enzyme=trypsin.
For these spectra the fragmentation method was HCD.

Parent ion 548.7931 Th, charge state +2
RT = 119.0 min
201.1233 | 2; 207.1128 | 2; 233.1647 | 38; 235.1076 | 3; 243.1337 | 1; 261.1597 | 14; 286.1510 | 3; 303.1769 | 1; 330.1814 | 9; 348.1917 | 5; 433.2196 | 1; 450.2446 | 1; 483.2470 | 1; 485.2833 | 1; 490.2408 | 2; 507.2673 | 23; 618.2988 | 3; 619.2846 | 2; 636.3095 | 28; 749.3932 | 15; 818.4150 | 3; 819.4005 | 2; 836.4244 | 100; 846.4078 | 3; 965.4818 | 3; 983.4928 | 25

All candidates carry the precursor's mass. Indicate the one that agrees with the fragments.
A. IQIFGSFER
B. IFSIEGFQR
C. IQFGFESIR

Candidate B. Matching b and y ions: 1 for A, 9 for B and 1 for C.

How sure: 0.99
Peak identities: y2 303.1769 | y3 450.2446 | y4 507.2673 | y5 636.3095 | y6 749.3932 | y7 836.4244 | y8 983.4928 | b2 261.1597 | b3 348.1917 | y2-NH3 286.1510 | y3-NH3 433.2196 | y4-NH3 490.2408 | y5-H2O 618.2988 | y5-NH3 619.2846 | y7-H2O 818.4150 | y7-NH3 819.4005 | y8-H2O 965.4818 | y8-H2O++ 483.2470 | b3-H2O 330.1814 | a2 233.1647 | int. SI 201.1233 | int. FS-CO 207.1128 | int. FS 235.1076 | int. IE 243.1337